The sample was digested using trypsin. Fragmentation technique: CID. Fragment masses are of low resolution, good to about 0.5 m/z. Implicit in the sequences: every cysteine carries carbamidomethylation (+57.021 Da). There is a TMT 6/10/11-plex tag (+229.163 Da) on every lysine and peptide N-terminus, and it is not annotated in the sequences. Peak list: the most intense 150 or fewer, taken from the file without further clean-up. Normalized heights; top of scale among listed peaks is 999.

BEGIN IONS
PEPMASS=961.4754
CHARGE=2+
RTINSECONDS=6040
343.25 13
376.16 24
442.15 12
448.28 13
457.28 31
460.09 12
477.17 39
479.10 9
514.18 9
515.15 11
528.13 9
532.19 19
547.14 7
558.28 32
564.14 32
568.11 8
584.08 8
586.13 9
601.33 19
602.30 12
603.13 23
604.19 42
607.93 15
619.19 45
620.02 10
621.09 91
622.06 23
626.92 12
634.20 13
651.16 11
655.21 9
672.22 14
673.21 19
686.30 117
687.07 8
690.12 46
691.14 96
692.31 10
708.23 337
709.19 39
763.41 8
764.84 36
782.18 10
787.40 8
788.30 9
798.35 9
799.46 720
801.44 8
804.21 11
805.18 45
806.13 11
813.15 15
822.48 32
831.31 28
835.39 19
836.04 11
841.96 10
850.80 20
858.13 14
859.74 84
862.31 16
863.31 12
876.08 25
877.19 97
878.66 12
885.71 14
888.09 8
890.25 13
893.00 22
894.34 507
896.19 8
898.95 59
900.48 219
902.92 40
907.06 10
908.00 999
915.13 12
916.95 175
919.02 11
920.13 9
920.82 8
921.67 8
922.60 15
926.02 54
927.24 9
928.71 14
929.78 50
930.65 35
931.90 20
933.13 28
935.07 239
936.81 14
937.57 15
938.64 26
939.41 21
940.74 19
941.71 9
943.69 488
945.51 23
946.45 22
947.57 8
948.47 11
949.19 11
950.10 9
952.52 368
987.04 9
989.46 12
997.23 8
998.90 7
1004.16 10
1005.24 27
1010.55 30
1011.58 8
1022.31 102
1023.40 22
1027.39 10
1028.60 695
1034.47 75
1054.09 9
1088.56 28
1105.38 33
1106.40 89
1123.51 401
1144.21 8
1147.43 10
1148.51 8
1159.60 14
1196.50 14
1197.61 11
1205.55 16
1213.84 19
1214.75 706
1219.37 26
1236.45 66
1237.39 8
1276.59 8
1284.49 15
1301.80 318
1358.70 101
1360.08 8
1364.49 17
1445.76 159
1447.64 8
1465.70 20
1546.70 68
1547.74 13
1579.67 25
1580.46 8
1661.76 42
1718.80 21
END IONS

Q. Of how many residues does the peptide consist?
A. It has 16 residues.

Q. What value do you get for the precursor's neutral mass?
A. Taking the proton mass 1.00728 off the m/z and then multiplying by 2 gives 1920.936 Da.

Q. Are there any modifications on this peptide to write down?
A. No modification to report.

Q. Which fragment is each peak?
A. y4 at 376.16 | y5 at 477.17 | y6 at 564.14 | y7 at 621.09 | y8 at 708.23 | y9 at 894.34 | y10 at 1022.31 | y11 at 1123.51 | y12 at 1236.45 | y14 at 1465.70 | y15 at 1579.67 | b2 at 457.28 | b3 at 558.28 | b4 at 686.30 | b5 at 799.46 | b6 at 900.48 | b7 at 1028.60 | b8 at 1214.75 | b9 at 1301.80 | b10 at 1358.70 | b11 at 1445.76 | b12 at 1546.70 | b13 at 1661.76 | b14 at 1718.80 | y7-18 at 603.13 | y7-17 at 604.19 | y8-18 at 690.12 | y8-17 at 691.14 | y9-17 at 877.19 | y10-17 at 1005.24 | y11-18 at 1105.38 | y11-17 at 1106.40 | y12-17 at 1219.37 | b7-18 at 1010.55 | precursor-18^2 at 952.52 | y7 iso1 at 622.06 | y8-17 iso1 at 692.31 | y8 iso1 at 709.19 | y10 iso1 at 1023.40 | y12 iso1 at 1237.39 | b12 iso1 at 1547.74

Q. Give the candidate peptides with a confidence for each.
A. LNTQITQWSGSTDGNA
Est. probability: 99%

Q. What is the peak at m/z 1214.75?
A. The ion b8 accounts for m/z 1214.75: the first 8 residues (LNTQITQW), charge 1+.